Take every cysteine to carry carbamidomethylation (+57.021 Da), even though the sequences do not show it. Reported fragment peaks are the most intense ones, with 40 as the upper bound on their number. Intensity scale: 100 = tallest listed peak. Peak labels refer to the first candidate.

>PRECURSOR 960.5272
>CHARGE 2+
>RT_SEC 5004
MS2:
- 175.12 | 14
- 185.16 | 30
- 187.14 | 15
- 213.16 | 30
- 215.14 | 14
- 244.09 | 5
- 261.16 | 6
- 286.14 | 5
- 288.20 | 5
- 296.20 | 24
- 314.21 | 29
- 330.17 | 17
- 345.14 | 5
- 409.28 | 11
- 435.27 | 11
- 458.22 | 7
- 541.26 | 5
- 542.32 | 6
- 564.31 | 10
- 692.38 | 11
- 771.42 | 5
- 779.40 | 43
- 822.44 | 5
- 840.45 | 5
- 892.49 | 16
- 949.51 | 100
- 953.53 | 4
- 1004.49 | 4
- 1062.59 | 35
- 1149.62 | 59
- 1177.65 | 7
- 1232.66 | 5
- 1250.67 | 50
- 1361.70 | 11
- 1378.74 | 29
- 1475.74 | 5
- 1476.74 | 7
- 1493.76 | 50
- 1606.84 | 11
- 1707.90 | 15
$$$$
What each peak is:
mz,ion
175.12,y1
185.16,a2
187.14,internal-IT-CO
213.16,b2
215.14,internal-IT
244.09,internal-DQ
261.16,internal-FL
288.20,y2
296.20,b3-H2O
314.21,b3
330.17,internal-TLD
345.14,internal-DQT
409.28,b4-H2O
435.27,y3
458.22,internal-TLDQ
542.32,b5
564.31,y4
692.38,y5
771.42,b7
779.40,y6
840.45,b8-H2O
892.49,y7
949.51,y8
953.53,b9-H2O
1062.59,y9
1149.62,y10
1232.66,y11-H2O
1250.67,y11
1361.70,y12-NH3
1378.74,y12
1475.74,y13-H2O
1476.74,y13-NH3
1493.76,y13
1606.84,y14
1707.90,y15
Proposed sequence: VITLDQTSLGLSQEFLR (almost certain, 99%)
Chemical formula: C85H142N22O28 | Error: +1.8 ppm | Matched intensity: 96% | Bonds covered: 15 of 16 | Measured neutral mass: 1919.040 Da | Order not shown by the fragments: V1-I2

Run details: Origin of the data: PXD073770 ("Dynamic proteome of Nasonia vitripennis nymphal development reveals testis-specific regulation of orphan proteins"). Sampled organism(s): Nasonia vitripennis. The digesting enzyme was trypsin. Mass spectrometer: Q Exactive HF.